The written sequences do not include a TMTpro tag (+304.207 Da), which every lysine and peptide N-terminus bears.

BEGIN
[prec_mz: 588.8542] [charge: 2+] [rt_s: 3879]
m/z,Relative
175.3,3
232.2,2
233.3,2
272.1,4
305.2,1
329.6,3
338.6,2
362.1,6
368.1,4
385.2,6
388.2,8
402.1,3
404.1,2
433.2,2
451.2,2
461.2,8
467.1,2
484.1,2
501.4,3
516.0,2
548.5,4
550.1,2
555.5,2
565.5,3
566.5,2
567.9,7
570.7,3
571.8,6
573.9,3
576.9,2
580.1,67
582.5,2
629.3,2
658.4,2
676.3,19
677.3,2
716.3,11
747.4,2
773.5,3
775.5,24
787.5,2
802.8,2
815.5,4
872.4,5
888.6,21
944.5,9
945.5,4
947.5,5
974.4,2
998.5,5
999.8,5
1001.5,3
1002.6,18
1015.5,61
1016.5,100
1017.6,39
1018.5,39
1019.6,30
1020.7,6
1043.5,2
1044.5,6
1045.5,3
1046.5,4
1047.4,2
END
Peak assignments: y3 +LNR at 402.1 | y4 +V at 501.4 | y5 +Q at 629.3 | y6 +S at 716.3 | y7 +V at 815.5 | b1 +G at 362.1 | b2 +V at 461.2 | b3 +S at 548.5 | b4 +Q at 676.3 | b5 +V at 775.5 | b6 +L at 888.6 | b7 +N at 1002.6 | y2-NH3 at 272.1 | y3-NH3 at 385.2 | a2 at 433.2 | prec-H2O 2+ at 580.1 | b4 isotope at 677.3
Suggested sequence: GVSQVLNR [0.99]
Mods: only the fixed ones
Formula: C44[13C]7H90N14[15N]2O15
Theoretical neutral mass: 1175.6947 Da
Cleavages seen: 7 of 7
Source protein: DNA-directed RNA polymerase II subunit RPB2 (Polr2b, Q8CFI7)
Observed mass: 1175.694 Da
Peptide ends: one end was not made by the enzyme
Order not fixed by the main ion series: none

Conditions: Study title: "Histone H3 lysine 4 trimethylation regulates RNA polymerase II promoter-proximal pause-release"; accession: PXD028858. The sample under study is from Mus musculus. Sample conditions: strain: E14 embryonic stem cells, DPY30-mAID; material: cells; extract: immunoprecipitate; mixed conditions: vehicle (DMSO) 0 h and auxin 8 h; anti-RNA polymerase II and IgG control pull-downs. enzyme=trypsin. Measured on Orbitrap Fusion Lumos (CID). Fragment tolerance: 0.5 m/z.